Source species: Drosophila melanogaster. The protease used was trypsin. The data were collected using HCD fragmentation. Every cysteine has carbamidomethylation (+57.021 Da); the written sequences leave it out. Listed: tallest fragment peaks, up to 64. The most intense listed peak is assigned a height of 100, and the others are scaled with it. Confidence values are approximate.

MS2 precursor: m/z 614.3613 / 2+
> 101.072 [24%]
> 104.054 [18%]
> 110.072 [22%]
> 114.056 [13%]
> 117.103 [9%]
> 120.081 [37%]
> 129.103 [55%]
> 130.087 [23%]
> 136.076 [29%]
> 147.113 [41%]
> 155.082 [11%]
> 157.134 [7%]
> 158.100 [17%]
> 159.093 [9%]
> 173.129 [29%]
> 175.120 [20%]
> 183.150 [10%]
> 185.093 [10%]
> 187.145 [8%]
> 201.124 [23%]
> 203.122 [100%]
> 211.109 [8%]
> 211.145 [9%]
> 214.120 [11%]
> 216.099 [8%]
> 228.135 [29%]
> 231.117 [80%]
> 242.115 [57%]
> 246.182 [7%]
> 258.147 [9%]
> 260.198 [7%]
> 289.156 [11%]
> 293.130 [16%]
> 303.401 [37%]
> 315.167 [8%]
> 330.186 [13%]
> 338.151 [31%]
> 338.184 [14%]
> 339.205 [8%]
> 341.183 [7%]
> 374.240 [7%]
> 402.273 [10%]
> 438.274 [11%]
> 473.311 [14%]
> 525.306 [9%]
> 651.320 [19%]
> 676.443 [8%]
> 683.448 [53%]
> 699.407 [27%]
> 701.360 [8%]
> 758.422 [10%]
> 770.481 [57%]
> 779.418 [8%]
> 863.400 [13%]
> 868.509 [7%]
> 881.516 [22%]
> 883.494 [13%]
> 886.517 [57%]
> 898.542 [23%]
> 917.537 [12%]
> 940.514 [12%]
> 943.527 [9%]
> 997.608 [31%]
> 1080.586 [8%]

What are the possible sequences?
  MVVQSPLAGVVK (confidence 99%)

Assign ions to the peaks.
mz,ion
101.072,immonium Q
104.054,immonium M
129.103,y(1)-H2O+
130.087,y(1)-NH3+
147.113,y(1)+
203.122,a(2)+
228.135,int. AGV
231.117,b(2)+
246.182,y(2)+
315.167,int. VQS
330.186,b(3)+
339.205,int. PLAG
402.273,y(4)+
438.274,int. PLAGV
473.311,y(5)+
683.448,y(7)+
770.481,y(8)+
881.516,y(9)-NH3+
898.542,y(9)+
997.608,y(10)+